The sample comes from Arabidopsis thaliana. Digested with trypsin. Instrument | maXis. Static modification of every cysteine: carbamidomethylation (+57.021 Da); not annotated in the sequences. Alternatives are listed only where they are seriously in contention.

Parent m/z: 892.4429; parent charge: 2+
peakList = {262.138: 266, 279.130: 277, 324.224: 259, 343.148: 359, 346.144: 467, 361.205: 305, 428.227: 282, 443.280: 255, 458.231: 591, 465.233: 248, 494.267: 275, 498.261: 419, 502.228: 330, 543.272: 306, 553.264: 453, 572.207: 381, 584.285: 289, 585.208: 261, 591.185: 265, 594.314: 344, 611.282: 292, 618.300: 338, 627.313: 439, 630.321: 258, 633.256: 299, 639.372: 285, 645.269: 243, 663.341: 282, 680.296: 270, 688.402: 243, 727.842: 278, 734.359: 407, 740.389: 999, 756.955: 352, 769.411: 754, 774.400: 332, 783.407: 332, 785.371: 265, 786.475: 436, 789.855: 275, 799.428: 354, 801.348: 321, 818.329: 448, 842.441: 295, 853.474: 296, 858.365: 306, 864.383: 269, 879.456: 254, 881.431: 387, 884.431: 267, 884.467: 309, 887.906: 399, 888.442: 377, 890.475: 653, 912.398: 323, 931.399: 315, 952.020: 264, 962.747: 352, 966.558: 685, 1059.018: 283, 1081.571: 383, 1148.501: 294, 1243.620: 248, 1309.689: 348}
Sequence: MDVEDLDLLLEHVDK
Confidence: almost certain, 99%
Modified residues: none
Molecular formula: C77H126N18O28S
Precursor error: +0.2 ppm
Matched intensity: 29%
Bonds covered: 11 of 14
Source protein: 26S proteasome non-ATPase regulatory subunit 2 homolog A (RPN1A, Q9SIV2)
Order not fixed by the main ion series: M1-D2, D5-L6, D14-K15
Marked peaks: 262.138 = y2+, 346.144 = b3+, 361.205 = y3+, 498.261 = y4+, 572.207 = b5-H2O+, 627.313 = y5+, 740.389 = y6+, 769.411 = y13++, 818.329 = b7+, 853.474 = y7+, 931.399 = b8+, 966.558 = y8+, 1081.571 = y9+, 1309.689 = y11+